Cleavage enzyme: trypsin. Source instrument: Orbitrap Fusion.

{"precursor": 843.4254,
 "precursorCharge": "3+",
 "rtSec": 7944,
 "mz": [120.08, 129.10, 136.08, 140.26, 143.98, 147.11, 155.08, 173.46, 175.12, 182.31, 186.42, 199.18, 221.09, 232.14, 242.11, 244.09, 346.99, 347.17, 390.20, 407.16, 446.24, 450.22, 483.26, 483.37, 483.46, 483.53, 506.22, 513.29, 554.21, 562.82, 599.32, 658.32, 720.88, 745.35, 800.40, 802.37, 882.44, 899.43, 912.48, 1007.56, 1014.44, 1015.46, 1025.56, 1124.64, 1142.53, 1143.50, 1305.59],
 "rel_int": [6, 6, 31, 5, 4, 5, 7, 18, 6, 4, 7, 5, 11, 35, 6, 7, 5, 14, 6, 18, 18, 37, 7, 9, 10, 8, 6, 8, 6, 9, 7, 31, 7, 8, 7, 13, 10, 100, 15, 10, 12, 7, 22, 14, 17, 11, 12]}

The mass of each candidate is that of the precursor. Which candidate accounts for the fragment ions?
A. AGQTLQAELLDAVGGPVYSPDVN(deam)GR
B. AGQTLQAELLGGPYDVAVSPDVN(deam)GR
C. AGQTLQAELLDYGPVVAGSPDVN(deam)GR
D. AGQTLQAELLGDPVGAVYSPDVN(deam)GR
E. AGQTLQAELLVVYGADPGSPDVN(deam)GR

E
The counts of b and y ions that match are 9 for A, 9 for B, 10 for C, 9 for D and 16 for E.

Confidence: secure
Peak identities: y1 +R at 175.12, y2 +G at 232.14, y3 +N(deam) at 347.17, y4 +V at 446.24, y6 +PD at 658.32, y7 +S at 745.35, y8 +G at 802.37, y9 +P at 899.43, y9^2 at 450.22, y10 +D at 1014.44, y12 +GA at 1142.53, y13 +Y at 1305.59, b6 at 599.32, b9 +AEL at 912.48, b10 +L at 1025.56, b11 +V at 1124.64, y16-17^2 at 800.40, b10-18 at 1007.56, internal PG at 155.08, internal YG at 221.09, internal PGS at 242.11, internal GAD at 244.09, internal YGAD at 407.16, imm Y at 136.08